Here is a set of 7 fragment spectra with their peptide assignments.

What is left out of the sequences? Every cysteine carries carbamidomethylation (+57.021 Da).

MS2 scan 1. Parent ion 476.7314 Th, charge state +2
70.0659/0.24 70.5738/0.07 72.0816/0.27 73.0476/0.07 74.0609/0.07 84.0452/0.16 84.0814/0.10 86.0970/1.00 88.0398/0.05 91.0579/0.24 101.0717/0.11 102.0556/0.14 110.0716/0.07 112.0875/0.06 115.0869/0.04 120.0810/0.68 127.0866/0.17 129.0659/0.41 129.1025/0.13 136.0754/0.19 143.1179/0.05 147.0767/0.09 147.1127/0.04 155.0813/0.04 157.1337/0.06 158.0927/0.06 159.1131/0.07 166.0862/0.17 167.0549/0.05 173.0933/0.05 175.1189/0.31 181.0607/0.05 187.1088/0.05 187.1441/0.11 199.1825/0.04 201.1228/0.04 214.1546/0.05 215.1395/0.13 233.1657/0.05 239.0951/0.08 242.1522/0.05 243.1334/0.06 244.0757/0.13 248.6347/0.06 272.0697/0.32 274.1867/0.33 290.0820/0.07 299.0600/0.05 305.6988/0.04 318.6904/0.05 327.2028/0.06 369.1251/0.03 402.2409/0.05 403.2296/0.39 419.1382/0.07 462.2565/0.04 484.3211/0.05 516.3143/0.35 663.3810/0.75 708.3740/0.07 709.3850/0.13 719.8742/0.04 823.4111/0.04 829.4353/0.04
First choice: ECFLEVR (99%)
Ion assignments:
70.0659/0.24[?] 70.5738/0.07[?] 72.0816/0.27[imm(V)] 73.0476/0.07[?] 74.0609/0.07[?] 84.0452/0.16[imm(E-H2O)] 84.0814/0.10[?] 86.0970/1.00[imm(L/I)] 88.0398/0.05[?] 91.0579/0.24[?] 101.0717/0.11[?] 102.0556/0.14[a1] 110.0716/0.07[?] 112.0875/0.06[imm(R-NH3)] 115.0869/0.04[?] 120.0810/0.68[imm(F)] 127.0866/0.17[?] 129.0659/0.41[?] 129.1025/0.13[?] 136.0754/0.19[?] 143.1179/0.05[?] 147.0767/0.09[?] 147.1127/0.04[?] 155.0813/0.04[?] 157.1337/0.06[?] 158.0927/0.06[y1-NH3] 159.1131/0.07[?] 166.0862/0.17[?] 167.0549/0.05[?] 173.0933/0.05[?] 175.1189/0.31[y1] 181.0607/0.05[?] 187.1088/0.05[?] 187.1441/0.11[?] 199.1825/0.04[?] 201.1228/0.04[?] 214.1546/0.05[?] 215.1395/0.13[internal LE-CO] 233.1657/0.05[?] 239.0951/0.08[?] 242.1522/0.05[?] 243.1334/0.06[internal LE] 244.0757/0.13[?] 248.6347/0.06[?] 272.0697/0.32[b2-H2O] 274.1867/0.33[y2] 290.0820/0.07[b2] 299.0600/0.05[?] 305.6988/0.04[?] 318.6904/0.05[?] 327.2028/0.06[?] 369.1251/0.03[?] 402.2409/0.05[?] 403.2296/0.39[y3] 419.1382/0.07[b3-H2O] 462.2565/0.04[?] 484.3211/0.05[?] 516.3143/0.35[y4] 663.3810/0.75[y5] 708.3740/0.07[?] 709.3850/0.13[?] 719.8742/0.04[?] 823.4111/0.04[y6] 829.4353/0.04[?]

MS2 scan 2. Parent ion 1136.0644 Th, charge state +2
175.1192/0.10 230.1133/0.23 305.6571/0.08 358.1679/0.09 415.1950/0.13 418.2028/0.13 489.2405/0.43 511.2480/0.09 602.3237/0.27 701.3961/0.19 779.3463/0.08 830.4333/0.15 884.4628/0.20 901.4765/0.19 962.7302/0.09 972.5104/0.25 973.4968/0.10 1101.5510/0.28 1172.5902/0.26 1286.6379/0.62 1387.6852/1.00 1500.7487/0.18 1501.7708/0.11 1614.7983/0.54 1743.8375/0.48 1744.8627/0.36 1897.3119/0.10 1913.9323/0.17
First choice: TQQGIENLTNAEAAEVIAQDR (99%)
Ion assignments:
175.1192/0.10[y1] 230.1133/0.23[b2] 305.6571/0.08[?] 358.1679/0.09[b3] 415.1950/0.13[b4] 418.2028/0.13[y3] 489.2405/0.43[y4] 511.2480/0.09[b5-NH3] 602.3237/0.27[y5] 701.3961/0.19[y6] 779.3463/0.08[?] 830.4333/0.15[y7] 884.4628/0.20[b8] 901.4765/0.19[y8] 962.7302/0.09[?] 972.5104/0.25[y9] 973.4968/0.10[?] 1101.5510/0.28[y10] 1172.5902/0.26[y11] 1286.6379/0.62[y12] 1387.6852/1.00[y13] 1500.7487/0.18[y14] 1501.7708/0.11[?] 1614.7983/0.54[y15] 1743.8375/0.48[y16] 1744.8627/0.36[?] 1897.3119/0.10[?] 1913.9323/0.17[y18]

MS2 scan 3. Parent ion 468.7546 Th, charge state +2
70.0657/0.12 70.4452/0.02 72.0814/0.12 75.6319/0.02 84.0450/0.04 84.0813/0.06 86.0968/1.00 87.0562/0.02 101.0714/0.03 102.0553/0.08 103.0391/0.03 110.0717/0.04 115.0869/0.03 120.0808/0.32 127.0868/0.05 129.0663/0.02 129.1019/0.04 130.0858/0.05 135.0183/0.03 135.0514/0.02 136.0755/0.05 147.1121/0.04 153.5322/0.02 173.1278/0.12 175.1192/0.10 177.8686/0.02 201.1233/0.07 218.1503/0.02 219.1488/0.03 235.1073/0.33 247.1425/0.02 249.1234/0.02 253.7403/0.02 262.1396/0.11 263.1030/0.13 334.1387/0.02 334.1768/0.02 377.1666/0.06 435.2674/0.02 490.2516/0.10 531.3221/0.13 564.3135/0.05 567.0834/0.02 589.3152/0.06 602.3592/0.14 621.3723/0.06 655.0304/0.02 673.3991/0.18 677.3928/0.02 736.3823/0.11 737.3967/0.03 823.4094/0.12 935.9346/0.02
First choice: LSFVLDDK (99%)
Ion assignments:
70.0657/0.12[?] 70.4452/0.02[?] 72.0814/0.12[imm(V)] 75.6319/0.02[?] 84.0450/0.04[?] 84.0813/0.06[imm(K-NH3)] 86.0968/1.00[imm(L/I)] 87.0562/0.02[?] 101.0714/0.03[?] 102.0553/0.08[?] 103.0391/0.03[?] 110.0717/0.04[?] 115.0869/0.03[?] 120.0808/0.32[imm(F)] 127.0868/0.05[?] 129.0663/0.02[?] 129.1019/0.04[y1-H2O] 130.0858/0.05[y1-NH3] 135.0183/0.03[?] 135.0514/0.02[?] 136.0755/0.05[?] 147.1121/0.04[y1] 153.5322/0.02[?] 173.1278/0.12[a2] 175.1192/0.10[?] 177.8686/0.02[?] 201.1233/0.07[b2] 218.1503/0.02[?] 219.1488/0.03[internal FV-CO] 235.1073/0.33[internal SF] 247.1425/0.02[internal FV] 249.1234/0.02[?] 253.7403/0.02[?] 262.1396/0.11[y2] 263.1030/0.13[?] 334.1387/0.02[?] 334.1768/0.02[internal SFV] 377.1666/0.06[y3] 435.2674/0.02[?] 490.2516/0.10[y4] 531.3221/0.13[?] 564.3135/0.05[?] 567.0834/0.02[?] 589.3152/0.06[y5] 602.3592/0.14[?] 621.3723/0.06[?] 655.0304/0.02[?] 673.3991/0.18[?] 677.3928/0.02[?] 736.3823/0.11[y6] 737.3967/0.03[?] 823.4094/0.12[y7] 935.9346/0.02[?]

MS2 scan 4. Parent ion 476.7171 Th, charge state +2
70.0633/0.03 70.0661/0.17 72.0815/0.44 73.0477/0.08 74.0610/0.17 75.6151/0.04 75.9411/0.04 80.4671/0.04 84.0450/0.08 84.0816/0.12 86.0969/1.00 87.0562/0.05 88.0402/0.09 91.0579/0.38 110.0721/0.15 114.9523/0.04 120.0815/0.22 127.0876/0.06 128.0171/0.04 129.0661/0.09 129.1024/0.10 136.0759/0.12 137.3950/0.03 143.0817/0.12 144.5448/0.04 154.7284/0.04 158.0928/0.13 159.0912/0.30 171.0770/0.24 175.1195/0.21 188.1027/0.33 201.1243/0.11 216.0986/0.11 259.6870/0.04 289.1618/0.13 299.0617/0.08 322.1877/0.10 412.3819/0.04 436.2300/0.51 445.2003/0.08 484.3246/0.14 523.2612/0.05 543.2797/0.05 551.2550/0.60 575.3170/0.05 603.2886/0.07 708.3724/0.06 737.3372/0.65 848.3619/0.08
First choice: NTWDFGGR (99%)
Ion assignments:
70.0633/0.03[?] 70.0661/0.17[?] 72.0815/0.44[?] 73.0477/0.08[?] 74.0610/0.17[imm(T)] 75.6151/0.04[?] 75.9411/0.04[?] 80.4671/0.04[?] 84.0450/0.08[?] 84.0816/0.12[?] 86.0969/1.00[?] 87.0562/0.05[a1] 88.0402/0.09[imm(D)] 91.0579/0.38[?] 110.0721/0.15[?] 114.9523/0.04[?] 120.0815/0.22[imm(F)] 127.0876/0.06[?] 128.0171/0.04[?] 129.0661/0.09[?] 129.1024/0.10[?] 136.0759/0.12[?] 137.3950/0.03[?] 143.0817/0.12[?] 144.5448/0.04[?] 154.7284/0.04[?] 158.0928/0.13[y1-NH3] 159.0912/0.30[imm(W)] 171.0770/0.24[?] 175.1195/0.21[y1] 188.1027/0.33[a2] 201.1243/0.11[?] 216.0986/0.11[b2] 259.6870/0.04[?] 289.1618/0.13[y3] 299.0617/0.08[?] 322.1877/0.10[?] 412.3819/0.04[?] 436.2300/0.51[y4] 445.2003/0.08[?] 484.3246/0.14[?] 523.2612/0.05[?] 543.2797/0.05[?] 551.2550/0.60[y5] 575.3170/0.05[?] 603.2886/0.07[?] 708.3724/0.06[?] 737.3372/0.65[y6] 848.3619/0.08[?]

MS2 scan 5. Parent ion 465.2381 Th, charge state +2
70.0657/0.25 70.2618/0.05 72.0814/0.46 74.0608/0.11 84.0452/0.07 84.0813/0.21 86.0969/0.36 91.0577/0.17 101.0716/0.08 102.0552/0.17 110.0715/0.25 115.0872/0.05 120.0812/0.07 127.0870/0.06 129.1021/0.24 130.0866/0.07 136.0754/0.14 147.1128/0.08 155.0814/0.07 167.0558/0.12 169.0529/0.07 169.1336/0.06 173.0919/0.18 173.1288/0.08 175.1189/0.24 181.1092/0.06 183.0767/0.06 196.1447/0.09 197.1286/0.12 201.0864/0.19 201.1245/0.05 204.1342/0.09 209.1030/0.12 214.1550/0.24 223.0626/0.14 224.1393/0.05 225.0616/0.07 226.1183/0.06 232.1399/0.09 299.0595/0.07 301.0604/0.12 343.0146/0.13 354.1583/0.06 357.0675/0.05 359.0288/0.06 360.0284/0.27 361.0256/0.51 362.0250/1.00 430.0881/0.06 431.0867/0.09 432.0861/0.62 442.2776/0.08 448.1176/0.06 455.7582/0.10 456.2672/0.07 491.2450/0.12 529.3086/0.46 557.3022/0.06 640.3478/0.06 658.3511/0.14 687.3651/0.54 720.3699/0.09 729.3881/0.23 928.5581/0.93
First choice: EAAESGPLR (98%)
Ion assignments:
70.0657/0.25[imm(P)] 70.2618/0.05[?] 72.0814/0.46[?] 74.0608/0.11[?] 84.0452/0.07[imm(E-H2O)] 84.0813/0.21[?] 86.0969/0.36[imm(L/I)] 91.0577/0.17[?] 101.0716/0.08[?] 102.0552/0.17[a1] 110.0715/0.25[?] 115.0872/0.05[?] 120.0812/0.07[?] 127.0870/0.06[?] 129.1021/0.24[?] 130.0866/0.07[?] 136.0754/0.14[?] 147.1128/0.08[?] 155.0814/0.07[?] 167.0558/0.12[?] 169.0529/0.07[?] 169.1336/0.06[?] 173.0919/0.18[a2] 173.1288/0.08[?] 175.1189/0.24[y1] 181.1092/0.06[?] 183.0767/0.06[b2-H2O] 196.1447/0.09[?] 197.1286/0.12[?] 201.0864/0.19[b2] 201.1245/0.05[?] 204.1342/0.09[?] 209.1030/0.12[?] 214.1550/0.24[?] 223.0626/0.14[?] 224.1393/0.05[?] 225.0616/0.07[?] 226.1183/0.06[?] 232.1399/0.09[?] 299.0595/0.07[?] 301.0604/0.12[?] 343.0146/0.13[?] 354.1583/0.06[?] 357.0675/0.05[?] 359.0288/0.06[?] 360.0284/0.27[?] 361.0256/0.51[?] 362.0250/1.00[?] 430.0881/0.06[?] 431.0867/0.09[?] 432.0861/0.62[?] 442.2776/0.08[y4] 448.1176/0.06[?] 455.7582/0.10[?] 456.2672/0.07[?] 491.2450/0.12[?] 529.3086/0.46[y5] 557.3022/0.06[?] 640.3478/0.06[?] 658.3511/0.14[y6] 687.3651/0.54[?] 720.3699/0.09[?] 729.3881/0.23[y7] 928.5581/0.93[?]

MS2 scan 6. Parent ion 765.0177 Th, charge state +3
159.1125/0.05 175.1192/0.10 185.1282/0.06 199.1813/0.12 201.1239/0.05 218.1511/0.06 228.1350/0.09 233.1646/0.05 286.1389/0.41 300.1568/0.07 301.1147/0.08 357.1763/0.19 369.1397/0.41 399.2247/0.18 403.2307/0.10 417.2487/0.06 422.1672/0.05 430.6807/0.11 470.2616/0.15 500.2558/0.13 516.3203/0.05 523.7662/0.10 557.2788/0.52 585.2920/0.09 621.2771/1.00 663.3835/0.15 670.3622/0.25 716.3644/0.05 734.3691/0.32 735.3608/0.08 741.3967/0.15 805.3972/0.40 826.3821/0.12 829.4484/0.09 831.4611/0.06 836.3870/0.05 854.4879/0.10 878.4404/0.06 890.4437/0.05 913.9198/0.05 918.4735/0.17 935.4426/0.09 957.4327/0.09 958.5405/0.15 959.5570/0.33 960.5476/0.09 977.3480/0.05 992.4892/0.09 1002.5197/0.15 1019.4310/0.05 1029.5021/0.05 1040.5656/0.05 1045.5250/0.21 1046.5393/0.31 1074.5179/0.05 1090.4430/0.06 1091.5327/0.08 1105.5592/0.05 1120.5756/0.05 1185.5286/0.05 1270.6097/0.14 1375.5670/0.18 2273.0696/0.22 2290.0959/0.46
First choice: GDILADGPSTDM(ox)GELALGQNM(ox)R (90%)
Ion assignments:
159.1125/0.05[?] 175.1192/0.10[y1] 185.1282/0.06[?] 199.1813/0.12[?] 201.1239/0.05[?] 218.1511/0.06[?] 228.1350/0.09[?] 233.1646/0.05[?] 286.1389/0.41[b3] 300.1568/0.07[internal LAD] 301.1147/0.08[?] 357.1763/0.19[internal LADG] 369.1397/0.41[?] 399.2247/0.18[b4] 403.2307/0.10[?] 417.2487/0.06[?] 422.1672/0.05[?] 430.6807/0.11[?] 470.2616/0.15[b5] 500.2558/0.13[y4-CH4SO] 516.3203/0.05[?] 523.7662/0.10[?] 557.2788/0.52[y5-CH4SO] 585.2920/0.09[b6] 621.2771/1.00[y5] 663.3835/0.15[?] 670.3622/0.25[y6-CH4SO] 716.3644/0.05[?] 734.3691/0.32[y6] 735.3608/0.08[?] 741.3967/0.15[y7-CH4SO] 805.3972/0.40[y7] 826.3821/0.12[b9] 829.4484/0.09[?] 831.4611/0.06[?] 836.3870/0.05[?] 854.4879/0.10[y8-CH4SO] 878.4404/0.06[?] 890.4437/0.05[?] 913.9198/0.05[?] 918.4735/0.17[y8] 935.4426/0.09[?] 957.4327/0.09[?] 958.5405/0.15[?] 959.5570/0.33[?] 960.5476/0.09[?] 977.3480/0.05[?] 992.4892/0.09[?] 1002.5197/0.15[?] 1019.4310/0.05[?] 1029.5021/0.05[y9-H2O] 1040.5656/0.05[?] 1045.5250/0.21[?] 1046.5393/0.31[?] 1074.5179/0.05[?] 1090.4430/0.06[?] 1091.5327/0.08[?] 1105.5592/0.05[?] 1120.5756/0.05[?] 1185.5286/0.05[?] 1270.6097/0.14[?] 1375.5670/0.18[b14] 2273.0696/0.22[?] 2290.0959/0.46[?]

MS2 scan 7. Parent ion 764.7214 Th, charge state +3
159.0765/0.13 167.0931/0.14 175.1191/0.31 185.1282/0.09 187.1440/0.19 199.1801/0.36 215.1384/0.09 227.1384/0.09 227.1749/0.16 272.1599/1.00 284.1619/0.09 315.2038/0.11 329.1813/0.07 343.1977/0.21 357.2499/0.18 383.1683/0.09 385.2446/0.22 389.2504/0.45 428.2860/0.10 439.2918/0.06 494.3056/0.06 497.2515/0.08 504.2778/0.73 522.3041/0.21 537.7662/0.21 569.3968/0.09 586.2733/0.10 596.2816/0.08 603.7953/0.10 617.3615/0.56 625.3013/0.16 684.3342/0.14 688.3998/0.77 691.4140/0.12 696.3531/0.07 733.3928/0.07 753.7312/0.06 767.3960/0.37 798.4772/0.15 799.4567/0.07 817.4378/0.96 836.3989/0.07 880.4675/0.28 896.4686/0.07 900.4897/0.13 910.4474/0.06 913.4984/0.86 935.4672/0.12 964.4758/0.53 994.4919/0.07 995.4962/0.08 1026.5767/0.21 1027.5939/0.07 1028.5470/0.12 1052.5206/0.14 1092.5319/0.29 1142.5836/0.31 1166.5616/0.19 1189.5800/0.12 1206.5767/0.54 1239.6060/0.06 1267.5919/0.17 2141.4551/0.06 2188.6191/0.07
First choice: TGLIAGSGGASTLNQM(ox)EAIDTLR (99%)
Ion assignments:
159.0765/0.13[b2] 167.0931/0.14[?] 175.1191/0.31[y1] 185.1282/0.09[internal IA] 187.1440/0.19[internal TL-CO] 199.1801/0.36[internal LI-CO] 215.1384/0.09[internal TL] 227.1384/0.09[?] 227.1749/0.16[internal LI] 272.1599/1.00[b3] 284.1619/0.09[?] 315.2038/0.11[?] 329.1813/0.07[internal TLN] 343.1977/0.21[?] 357.2499/0.18[a4] 383.1683/0.09[?] 385.2446/0.22[b4] 389.2504/0.45[y3] 428.2860/0.10[?] 439.2918/0.06[?] 494.3056/0.06[?] 497.2515/0.08[?] 504.2778/0.73[y4] 522.3041/0.21[?] 537.7662/0.21[y9-H2O++] 569.3968/0.09[?] 586.2733/0.10[?] 596.2816/0.08[?] 603.7953/0.10[y10++] 617.3615/0.56[y5] 625.3013/0.16[?] 684.3342/0.14[?] 688.3998/0.77[y6] 691.4140/0.12[?] 696.3531/0.07[?] 733.3928/0.07[?] 753.7312/0.06[?] 767.3960/0.37[?] 798.4772/0.15[?] 799.4567/0.07[?] 817.4378/0.96[y7] 836.3989/0.07[?] 880.4675/0.28[?] 896.4686/0.07[?] 900.4897/0.13[?] 910.4474/0.06[?] 913.4984/0.86[?] 935.4672/0.12[?] 964.4758/0.53[y8] 994.4919/0.07[?] 995.4962/0.08[?] 1026.5767/0.21[?] 1027.5939/0.07[?] 1028.5470/0.12[?] 1052.5206/0.14[?] 1092.5319/0.29[y9] 1142.5836/0.31[y10-CH4SO] 1166.5616/0.19[?] 1189.5800/0.12[?] 1206.5767/0.54[y10] 1239.6060/0.06[?] 1267.5919/0.17[?] 2141.4551/0.06[?] 2188.6191/0.07[?]

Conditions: Sample origin: Pseudomonas aeruginosa BWHPSA046. enzyme=trypsin. Note that the instrument was Q Exactive Plus. Fragment m/z values are singly charged equivalents where a charge could be assigned, and as recorded otherwise.